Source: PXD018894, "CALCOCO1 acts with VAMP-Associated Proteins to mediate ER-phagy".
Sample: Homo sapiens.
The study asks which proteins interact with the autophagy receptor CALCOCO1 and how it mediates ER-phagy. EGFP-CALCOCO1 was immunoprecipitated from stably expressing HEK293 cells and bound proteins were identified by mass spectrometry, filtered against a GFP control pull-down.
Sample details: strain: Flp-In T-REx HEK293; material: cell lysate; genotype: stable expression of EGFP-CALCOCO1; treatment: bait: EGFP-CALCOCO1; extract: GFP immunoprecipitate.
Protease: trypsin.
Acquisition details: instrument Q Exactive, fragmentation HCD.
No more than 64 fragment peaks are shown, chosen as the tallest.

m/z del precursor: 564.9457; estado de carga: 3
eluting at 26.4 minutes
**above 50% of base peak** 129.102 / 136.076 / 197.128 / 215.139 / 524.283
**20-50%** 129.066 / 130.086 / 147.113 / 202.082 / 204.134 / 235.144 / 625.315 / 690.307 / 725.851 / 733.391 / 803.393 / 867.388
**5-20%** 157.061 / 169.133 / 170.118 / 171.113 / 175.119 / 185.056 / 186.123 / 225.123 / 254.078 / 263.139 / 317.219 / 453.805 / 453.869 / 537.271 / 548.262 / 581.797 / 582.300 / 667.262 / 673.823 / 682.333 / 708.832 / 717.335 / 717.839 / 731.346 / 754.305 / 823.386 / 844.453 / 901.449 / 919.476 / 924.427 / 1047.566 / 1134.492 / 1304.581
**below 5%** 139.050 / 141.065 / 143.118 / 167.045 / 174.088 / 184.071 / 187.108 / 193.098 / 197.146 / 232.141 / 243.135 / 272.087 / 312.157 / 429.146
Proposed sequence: EISNSDGTRPVGM[Dioxidation]LGK
How sure: probable, 85%
Theoretical neutral mass: 1691.8148 Da
Intensity explained: 61%
From protein: Pre-mRNA-splicing factor RBM22 (RBM22, Q9NW64)
Location: 124-139
Protein's organism: Homo sapiens
Neutral mass: 1691.815 Da
Residues the ladder does not order: E1-I2, G7-R9, P10-V11, G12-M13
What each peak is: y1-H2O = 129.102, y1-NH3 = 130.086, internal-LG-CO = 143.118, y1 = 147.113, internal-PV-CO = 169.133, internal-LG = 171.113, internal-SN-CO = 174.088, internal-SN-H2O = 184.071, y2-H2O = 186.123, y2-NH3 = 187.108, internal-PV = 197.128, internal-SN = 202.082, y2 = 204.134, a2 = 215.139, b2-H2O = 225.123, b2 = 243.135, b3-H2O = 312.157, y3 = 317.219, y10++ = 524.283, y5 = 537.271, y11++ = 581.797, y12++ = 625.315, y13-NH3++ = 673.823, y13++ = 682.333, y14-NH3++ = 717.335, y14++ = 725.851, y7 = 733.391, y10 = 1047.566